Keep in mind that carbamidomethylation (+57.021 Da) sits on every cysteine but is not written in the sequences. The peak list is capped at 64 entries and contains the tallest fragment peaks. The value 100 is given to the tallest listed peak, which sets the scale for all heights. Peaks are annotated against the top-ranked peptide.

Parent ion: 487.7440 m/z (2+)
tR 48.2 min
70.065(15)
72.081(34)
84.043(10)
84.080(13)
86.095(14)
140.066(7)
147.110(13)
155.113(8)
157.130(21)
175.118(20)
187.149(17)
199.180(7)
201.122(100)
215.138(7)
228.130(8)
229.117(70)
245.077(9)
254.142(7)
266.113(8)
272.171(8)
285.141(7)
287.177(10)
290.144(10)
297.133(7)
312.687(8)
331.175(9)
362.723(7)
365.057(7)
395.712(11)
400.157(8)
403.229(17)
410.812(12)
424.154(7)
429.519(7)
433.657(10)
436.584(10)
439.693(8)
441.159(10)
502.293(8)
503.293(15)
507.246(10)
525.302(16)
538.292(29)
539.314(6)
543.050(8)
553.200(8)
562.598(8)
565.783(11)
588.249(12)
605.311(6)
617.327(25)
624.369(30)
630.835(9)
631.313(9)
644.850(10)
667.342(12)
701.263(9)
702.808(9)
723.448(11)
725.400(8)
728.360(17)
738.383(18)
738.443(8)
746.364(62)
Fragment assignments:
m/z 175.12: y1
m/z 290.14: y2
m/z 403.23: y3
m/z 502.29: y4
m/z 617.33: y5
m/z 746.36: y6
m/z 229.12: b2
m/z 728.36: y6-H2O
m/z 201.12: a2
m/z 245.08: int ED
m/z 72.08: Imm-V
m/z 84.04: Imm-E-H2O
m/z 86.10: Imm-L/I
Suggested sequence: DLEDVIDR (99%)
Mods: none
Calculated mass: 973.4716 Da
Intensity explained: 42%
Backbone bonds with an ion: 6 of 7
Protein: RNA-binding protein Luc7-like 2 (L484_005579, W9RF29)
Protein positions: 96-103
Precursor neutral mass: 973.473 Da
Residues whose order the peaks leave open: D1-L2
Another precursor seems to contribute: KVAPEVVAEYTVR, 3+, precursor 487.61. Ions: b5 525.30, y4 538.29, b6 624.37, y5 667.34

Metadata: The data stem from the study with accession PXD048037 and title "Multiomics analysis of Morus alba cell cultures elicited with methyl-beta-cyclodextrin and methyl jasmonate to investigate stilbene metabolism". The sample is from Morus alba. The sample: material: suspension culture cells; extract: total protein, phenol extraction, tryptic digest. Proteolysis: trypsin. Mass spectrometer 6550 iFunnel Q-TOF LC/MS, fragmentation CID.